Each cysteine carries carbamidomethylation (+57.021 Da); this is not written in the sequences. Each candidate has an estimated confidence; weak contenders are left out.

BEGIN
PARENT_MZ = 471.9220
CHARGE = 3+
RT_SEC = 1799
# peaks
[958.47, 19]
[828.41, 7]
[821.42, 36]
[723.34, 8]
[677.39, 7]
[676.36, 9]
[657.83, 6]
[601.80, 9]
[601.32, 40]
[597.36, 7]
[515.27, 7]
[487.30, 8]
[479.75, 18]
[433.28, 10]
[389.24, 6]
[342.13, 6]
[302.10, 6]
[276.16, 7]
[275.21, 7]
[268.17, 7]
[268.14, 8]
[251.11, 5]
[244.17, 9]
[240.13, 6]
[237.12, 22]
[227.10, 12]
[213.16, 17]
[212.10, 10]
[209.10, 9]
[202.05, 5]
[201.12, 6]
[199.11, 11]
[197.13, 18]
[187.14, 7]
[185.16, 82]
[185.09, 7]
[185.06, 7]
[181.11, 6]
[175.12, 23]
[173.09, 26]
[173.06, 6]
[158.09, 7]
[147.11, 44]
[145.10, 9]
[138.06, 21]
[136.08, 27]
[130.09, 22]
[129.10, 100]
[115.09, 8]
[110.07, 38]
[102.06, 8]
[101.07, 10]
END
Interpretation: VLTAAHCVEGTKK, 0.99
Modifications: only the fixed ones
Formula: C60H104N18O19S
Monoisotopic mass: 1412.7446 Da
Backbone bonds with an ion: 6 of 12
Precursor neutral mass: 1412.744 Da
Order not shown by the fragments: V1-L2, T3-A5, C7-E9, G10-T11
Peak annotations:
m/z 129.10: y1-H2O
m/z 185.16: a2
m/z 147.11: y1
m/z 110.07: Imm-H
m/z 821.42: y7
m/z 130.09: y1-NH3
m/z 958.47: y8
m/z 479.75: y8++
m/z 213.16: b2
m/z 433.28: y4
m/z 102.06: Imm-E
m/z 275.21: y2

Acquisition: The protease here was trypsin. The peptides were measured on Q Exactive Plus.